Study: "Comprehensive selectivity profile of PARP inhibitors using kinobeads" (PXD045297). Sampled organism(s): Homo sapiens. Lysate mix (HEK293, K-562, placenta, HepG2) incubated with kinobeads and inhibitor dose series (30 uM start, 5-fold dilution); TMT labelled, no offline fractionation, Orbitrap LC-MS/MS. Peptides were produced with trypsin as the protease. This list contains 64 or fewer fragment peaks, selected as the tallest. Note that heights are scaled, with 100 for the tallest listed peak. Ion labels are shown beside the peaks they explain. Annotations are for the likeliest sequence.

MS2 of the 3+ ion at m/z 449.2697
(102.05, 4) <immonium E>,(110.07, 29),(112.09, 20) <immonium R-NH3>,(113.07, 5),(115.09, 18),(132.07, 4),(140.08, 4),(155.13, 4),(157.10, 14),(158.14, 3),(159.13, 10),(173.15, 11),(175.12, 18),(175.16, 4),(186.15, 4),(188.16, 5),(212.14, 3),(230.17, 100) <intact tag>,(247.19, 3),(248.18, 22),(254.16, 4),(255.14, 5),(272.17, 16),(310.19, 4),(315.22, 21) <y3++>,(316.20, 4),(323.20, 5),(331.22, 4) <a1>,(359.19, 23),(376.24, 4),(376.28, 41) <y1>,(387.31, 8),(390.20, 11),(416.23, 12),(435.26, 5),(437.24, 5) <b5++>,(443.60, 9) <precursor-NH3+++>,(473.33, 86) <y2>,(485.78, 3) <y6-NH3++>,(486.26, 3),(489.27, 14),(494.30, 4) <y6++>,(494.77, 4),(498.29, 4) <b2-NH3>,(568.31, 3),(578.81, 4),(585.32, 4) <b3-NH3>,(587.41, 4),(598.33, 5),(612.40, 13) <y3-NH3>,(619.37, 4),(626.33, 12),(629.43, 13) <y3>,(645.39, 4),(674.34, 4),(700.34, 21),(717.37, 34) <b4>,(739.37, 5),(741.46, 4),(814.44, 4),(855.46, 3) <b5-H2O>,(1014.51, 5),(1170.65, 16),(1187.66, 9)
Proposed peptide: (tmt)-ERSDRPK(tmt), probability 85%
PTMs: a TMT 6/10/11-plex tag on the N-terminus and a TMT 6/10/11-plex tag on K7
Mass error: -0.5 ppm
Matched intensity: 49%
Bond coverage: 4 of 6
Taxon: Homo sapiens